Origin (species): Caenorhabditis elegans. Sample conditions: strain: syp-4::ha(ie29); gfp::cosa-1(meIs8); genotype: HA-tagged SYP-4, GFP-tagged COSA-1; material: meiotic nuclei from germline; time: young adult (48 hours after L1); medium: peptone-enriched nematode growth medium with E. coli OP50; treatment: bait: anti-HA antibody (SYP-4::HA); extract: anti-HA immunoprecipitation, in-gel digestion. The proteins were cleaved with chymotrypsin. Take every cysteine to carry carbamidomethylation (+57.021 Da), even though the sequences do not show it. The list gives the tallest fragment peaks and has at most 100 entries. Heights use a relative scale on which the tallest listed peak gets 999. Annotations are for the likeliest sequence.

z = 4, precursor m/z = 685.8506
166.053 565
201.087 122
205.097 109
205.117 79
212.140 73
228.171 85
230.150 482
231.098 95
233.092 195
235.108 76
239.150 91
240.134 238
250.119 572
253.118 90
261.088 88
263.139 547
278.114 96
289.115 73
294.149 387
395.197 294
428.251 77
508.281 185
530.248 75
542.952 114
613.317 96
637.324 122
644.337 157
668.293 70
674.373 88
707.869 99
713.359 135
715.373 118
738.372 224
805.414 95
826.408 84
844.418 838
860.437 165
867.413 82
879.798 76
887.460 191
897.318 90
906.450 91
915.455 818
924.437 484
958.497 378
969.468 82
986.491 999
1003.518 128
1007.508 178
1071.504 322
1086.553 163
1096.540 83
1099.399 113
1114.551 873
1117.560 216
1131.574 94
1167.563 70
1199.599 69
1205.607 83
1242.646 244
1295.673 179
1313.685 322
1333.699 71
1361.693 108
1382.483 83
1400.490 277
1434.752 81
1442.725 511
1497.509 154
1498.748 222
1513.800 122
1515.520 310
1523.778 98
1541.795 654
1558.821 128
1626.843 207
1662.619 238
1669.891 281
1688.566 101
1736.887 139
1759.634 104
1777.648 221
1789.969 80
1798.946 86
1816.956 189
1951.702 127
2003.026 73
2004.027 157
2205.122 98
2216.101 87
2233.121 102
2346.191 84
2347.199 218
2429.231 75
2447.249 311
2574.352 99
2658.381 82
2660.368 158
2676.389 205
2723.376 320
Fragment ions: b9 = 986.491; b10 = 1114.551; b7 = 844.418; b8 = 915.455; b14 = 1541.795; y1 = 166.053; b13 = 1442.725; y8 = 924.437; b2 = 230.150; y2 = 294.149; a9 = 958.497; y9 = 1071.504; b12 = 1313.685; b22 = 2447.249; y3 = 395.197; b15 = 1669.891; b11 = 1242.646; y6 = 738.372; y13 = 1498.748; b21 13C = 2347.199; y14 = 1626.843; a8 = 887.460; b16 = 1816.956; y4 = 508.281; b12-H2O = 1295.673; y9-CH4SO = 1007.508; y8-CH4SO = 860.437; a10 = 1086.553; b5 = 644.337; b18 13C = 2004.027; y15-H2O = 1736.887; b13-NH3++ = 713.359; internal-EA = 201.087; y5 = 637.324; a14 = 1513.800; b6 = 715.373; y14+++ = 542.952; internal-FG = 205.097; b20 = 2233.121; a20 = 2205.122; b14-H2O = 1523.778; b11-NH3++ = 613.317; internal-ET = 231.098; y14-NH3++ = 805.414; y6-CH4SO = 674.373; b20-NH3 = 2216.101; b16-H2O = 1798.946; internal-VK = 228.171; b7-H2O = 826.408; b21 = 2346.191; b10-H2O = 1096.540; b9-NH3 = 969.468; y7 = 867.413; y13-CH4SO = 1434.752; internal-KAEV = 428.251; b22-H2O = 2429.231; b2-H2O = 212.140; b18 = 2003.026; y10 = 1199.599
Shortlist:
  KTREEAEAAQKAEVKFGETELTKM(ox): 99%
Modifications: oxidation on M24; Calculated mass: 2739.3749 Da; Intensity explained: 69%; Bond coverage: 20 of 23; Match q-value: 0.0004; Organism: Caenorhabditis elegans; Precursor neutral mass: 2739.373 Da